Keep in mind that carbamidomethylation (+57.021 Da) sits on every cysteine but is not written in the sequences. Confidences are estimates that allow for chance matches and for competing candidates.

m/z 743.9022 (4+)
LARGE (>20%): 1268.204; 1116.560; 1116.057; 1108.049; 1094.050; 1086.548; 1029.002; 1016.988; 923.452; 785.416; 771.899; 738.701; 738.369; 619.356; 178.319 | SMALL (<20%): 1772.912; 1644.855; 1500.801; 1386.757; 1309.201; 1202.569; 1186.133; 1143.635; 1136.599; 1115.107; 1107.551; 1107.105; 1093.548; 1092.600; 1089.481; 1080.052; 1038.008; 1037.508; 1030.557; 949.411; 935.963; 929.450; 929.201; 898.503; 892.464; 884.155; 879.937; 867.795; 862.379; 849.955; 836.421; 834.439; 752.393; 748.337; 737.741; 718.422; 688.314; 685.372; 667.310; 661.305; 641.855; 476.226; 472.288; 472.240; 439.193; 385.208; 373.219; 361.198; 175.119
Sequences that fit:
  SYGNRPVTALLSNLKPDAEDIVFVTPR, very likely
Mods: none | Chemical formula: C133H214N36O41 | Monoisotopic mass: 2971.5767 Da | Precursor error: +1.0 ppm | Share of listed intensity explained: 19% | Bonds covered: 8 of 26 | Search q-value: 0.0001 | Observed mass: 2971.580 Da | Stretches of unproven order: S1-N4, R5-T8, A9-D20, T25-P26
Labelled peaks: 785.416 = b_22+++; 619.356 = y_5; 1268.204 = z_23++; 175.119 = y_1; 834.439 = b_23+++; 439.193 = c_4; 752.393 = b_21+++; 1309.201 = c_24++; 373.219 = y_3; 1186.133 = c_22++; 1136.599 = c_21++; 472.288 = y_4; 1080.052 = c_20++; 929.450 = b_9-NH3; 892.464 = c_8; 718.422 = y_6
Apparently also in the isolation window: VVLDPQFVDIGVSNSGQDWR, charge 3, m/z 744.38; its peaks: 361.198 = y_2; 476.226 = y_3; 661.305 = y_5; 748.337 = y_6; 862.379 = y_7; 898.503 = b_8; 949.411 = y_8

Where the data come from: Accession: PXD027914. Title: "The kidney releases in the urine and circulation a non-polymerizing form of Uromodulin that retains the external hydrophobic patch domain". Sample conditions: organism: Homo sapiens; method: Orbitrap Fusion Lumos, trypsin digest, EThcD. Peptides were generated by digestion with trypsin. Fragmentation = EThcD.